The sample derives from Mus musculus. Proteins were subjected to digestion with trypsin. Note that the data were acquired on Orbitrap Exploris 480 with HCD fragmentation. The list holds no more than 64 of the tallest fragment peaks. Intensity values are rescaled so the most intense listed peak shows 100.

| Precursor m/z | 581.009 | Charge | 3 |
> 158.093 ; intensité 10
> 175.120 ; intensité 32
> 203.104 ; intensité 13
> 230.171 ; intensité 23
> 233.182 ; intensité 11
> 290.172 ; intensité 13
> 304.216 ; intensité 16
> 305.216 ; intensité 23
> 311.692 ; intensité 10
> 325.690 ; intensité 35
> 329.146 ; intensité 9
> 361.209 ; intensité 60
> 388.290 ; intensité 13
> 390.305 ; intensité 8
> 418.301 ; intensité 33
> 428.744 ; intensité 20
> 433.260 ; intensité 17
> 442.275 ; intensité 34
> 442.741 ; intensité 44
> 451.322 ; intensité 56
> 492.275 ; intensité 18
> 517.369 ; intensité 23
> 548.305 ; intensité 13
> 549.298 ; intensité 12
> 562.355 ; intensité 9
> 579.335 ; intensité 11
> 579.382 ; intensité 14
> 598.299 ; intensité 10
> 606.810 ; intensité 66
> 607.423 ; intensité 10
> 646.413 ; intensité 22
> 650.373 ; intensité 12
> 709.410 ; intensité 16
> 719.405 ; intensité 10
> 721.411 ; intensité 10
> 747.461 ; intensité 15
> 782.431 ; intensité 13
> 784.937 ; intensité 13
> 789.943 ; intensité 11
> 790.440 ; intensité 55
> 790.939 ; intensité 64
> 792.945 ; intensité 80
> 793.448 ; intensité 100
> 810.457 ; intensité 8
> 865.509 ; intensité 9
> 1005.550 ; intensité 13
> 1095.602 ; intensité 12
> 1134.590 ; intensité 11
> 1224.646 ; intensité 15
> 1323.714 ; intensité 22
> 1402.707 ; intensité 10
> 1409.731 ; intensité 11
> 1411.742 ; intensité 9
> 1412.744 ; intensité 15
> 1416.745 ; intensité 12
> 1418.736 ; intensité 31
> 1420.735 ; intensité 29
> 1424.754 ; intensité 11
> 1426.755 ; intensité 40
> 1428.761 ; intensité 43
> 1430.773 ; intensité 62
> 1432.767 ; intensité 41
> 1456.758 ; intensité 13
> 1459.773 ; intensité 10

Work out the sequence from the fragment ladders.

The precursor at m/z 581.009, charge 3+, has a neutral mass of 1740.005 Da.

y series from the C-terminal end, starting value H2O + H+ (19.018):
y1 175.120: +156.102 = R
y2 607.423: +432.303 = K(+304.21)
y4 865.509: +258.086 = perhaps E + E
y6 1095.602: +230.093 = maybe E + T, or M + V; order not shown
y7 1224.646: +129.044 = E
y8 1323.714: +99.068 = V
From the last y ion up to MH+: 417.30 = L/I with the terminal +304.21

b ladder (N-terminus first), start = proton (1.007):
b1 418.301: +417.294 = L/I with the terminal +304.21
b2 517.369: +99.068 = V
b3 646.413: +129.044 = E
b4 747.461: +101.048 = T
b6 1005.550: +258.089 = perhaps E + E
b7 1134.590: +129.040 = E
Final b -> MH+ less water: 588.41 = maybe K(+304.21) + R; order not shown

Joining the ladders at b 747.461 and y 865.509: 129.05 = E
Joining the ladders at b 1005.550 and y 865.509: 129.04 = E

(+304.21)-LVETEEEK(+304.21)R is the matched peptide, and its calculated mass is 1739.991 Da. The masses do not tell L from I, so that choice is not read from the ladders.

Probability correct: 0.99
Labelled peaks: 158.093 = y1-NH3 | 175.120 = y1 | 304.216 = y2++ | 305.216 = cleaved tag | 390.305 = a1 | 418.301 = b1 | 433.260 = y4++ | 517.369 = b2 | 548.305 = y6++ | 607.423 = y2 | 646.413 = b3 | 747.461 = b4 | 865.509 = y4 | 1005.550 = b6 | 1095.602 = y6 | 1134.590 = b7 | 1224.646 = y7 | 1323.714 = y8